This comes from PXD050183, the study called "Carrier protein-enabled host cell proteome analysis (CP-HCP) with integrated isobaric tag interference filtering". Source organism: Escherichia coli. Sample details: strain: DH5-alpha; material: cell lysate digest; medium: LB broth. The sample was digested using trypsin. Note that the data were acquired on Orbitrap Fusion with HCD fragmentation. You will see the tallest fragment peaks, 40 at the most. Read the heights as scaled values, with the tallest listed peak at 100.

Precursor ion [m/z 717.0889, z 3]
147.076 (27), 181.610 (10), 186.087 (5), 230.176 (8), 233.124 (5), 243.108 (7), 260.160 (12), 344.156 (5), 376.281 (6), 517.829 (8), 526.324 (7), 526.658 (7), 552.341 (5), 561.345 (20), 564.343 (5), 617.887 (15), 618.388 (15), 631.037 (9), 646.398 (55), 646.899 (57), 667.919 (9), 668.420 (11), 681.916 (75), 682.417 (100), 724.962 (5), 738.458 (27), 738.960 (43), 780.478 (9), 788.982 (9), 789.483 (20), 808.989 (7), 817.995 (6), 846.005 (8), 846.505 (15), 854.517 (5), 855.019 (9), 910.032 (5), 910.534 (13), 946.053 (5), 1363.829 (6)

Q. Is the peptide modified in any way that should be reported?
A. Yes. Mods: a TMT 6/10/11-plex tag on the N-terminus and a TMT 6/10/11-plex tag on K1.

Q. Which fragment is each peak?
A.
- y1 +Q, 147.076
- y2 +L, 260.160
- b5(2+), 517.829
- b6(2+) +S, 561.345
- b7(2+) +L, 617.887
- b8(2+) +G, 646.398
- b9(2+) +A, 681.916
- b10(2+) +L, 738.458
- b11(2+) +T, 788.982
- b13(2+) +GG, 846.005
- b14(2+) +Q, 910.032
- b6-H2O(2+), 552.341
- internal GQ, 186.087
- b7(2+)+i, 618.388
- b8(2+)+i, 646.899
- b9(2+)+i, 682.417
- b10(2+)+i, 738.960
- b13(2+)+i, 846.505

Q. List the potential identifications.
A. [TMT6plex]-K[TMT6plex]GYINSLGALTGGQALQ [0.99]

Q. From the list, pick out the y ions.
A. y1 and y2.

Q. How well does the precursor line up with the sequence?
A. A theoretical m/z of 717.0842 puts the error at +6.5 ppm.

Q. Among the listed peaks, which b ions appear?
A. b5, b6, b7, b8, b9, b10, b11, b13 and b14.

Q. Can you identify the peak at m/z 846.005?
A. m/z 846.005 is labelled b13(2+), which refers to the first 13 residues (KGYINSLGALTGG), charge 2+.